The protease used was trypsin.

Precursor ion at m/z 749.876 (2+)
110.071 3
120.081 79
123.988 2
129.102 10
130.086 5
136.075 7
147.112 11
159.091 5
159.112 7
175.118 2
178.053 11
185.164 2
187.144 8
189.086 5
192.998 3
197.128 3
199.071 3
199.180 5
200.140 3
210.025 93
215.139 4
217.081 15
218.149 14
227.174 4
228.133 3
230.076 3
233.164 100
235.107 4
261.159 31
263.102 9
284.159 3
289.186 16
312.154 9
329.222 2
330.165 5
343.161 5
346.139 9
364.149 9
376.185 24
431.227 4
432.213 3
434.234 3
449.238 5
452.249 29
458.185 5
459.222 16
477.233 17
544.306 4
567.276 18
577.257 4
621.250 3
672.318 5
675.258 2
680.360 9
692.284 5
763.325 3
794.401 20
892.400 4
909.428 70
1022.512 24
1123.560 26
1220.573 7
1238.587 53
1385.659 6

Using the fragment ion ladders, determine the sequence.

Precursor (2+) at m/z 749.876: neutral mass 1497.737 Da.

Stepping through the y ions from the C-terminus, beginning from water plus a proton (19.018):
y1 147.112: +128.094 = K
y2 218.149: +71.037 = A
y3 289.186: +71.037 = A
y4 452.249: +163.063 = Y
y5 567.276: +115.027 = D
y6 680.360: +113.084 = L/I
y7 794.401: +114.041 = N
y8 909.428: +115.027 = D
y9 1022.512: +113.084 = L/I
y10 1123.560: +101.048 = T
y11 1238.587: +115.027 = D
y12 1385.659: +147.072 = F
Subtract the last y ion from the whole peptide (MH+): 113.09 = L/I

From a start of one proton (1.007), the b ions read from the N-terminal end:
b2 261.159: +260.152 = possibly F + L/I
b3 376.185: +115.026 = D
b4 477.233: +101.048 = T

Record: peptide LFDTIDNLDYAAK, matched; mass 1497.735 Da, calculated. The ladders do not distinguish L from I.

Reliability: 99%
Fragment assignments:
120.081 imm(F)
129.102 y1-H2O
130.086 y1-NH3
136.075 imm(Y)
147.112 y1
187.144 internal TI-CO
189.086 internal DT-CO
197.128 internal TI-H2O
199.071 internal DT-H2O
200.140 y2-H2O
215.139 internal TI
217.081 internal DT
218.149 y2
228.133 internal NL
230.076 internal DN
233.164 a2
235.107 internal YA
261.159 b2
263.102 internal FD
289.186 y3
312.154 internal DTI-H2O
330.165 internal DTI
343.161 internal IDN
346.139 internal FDT-H2O
364.149 internal FDT
376.185 b3
449.238 a4
452.249 y4
458.185 internal DNLD
459.222 b4-H2O
477.233 b4
567.276 y5
680.360 y6
794.401 y7
892.400 y8-NH3
909.428 y8
1022.512 y9
1123.560 y10
1220.573 y11-H2O
1238.587 y11
1385.659 y12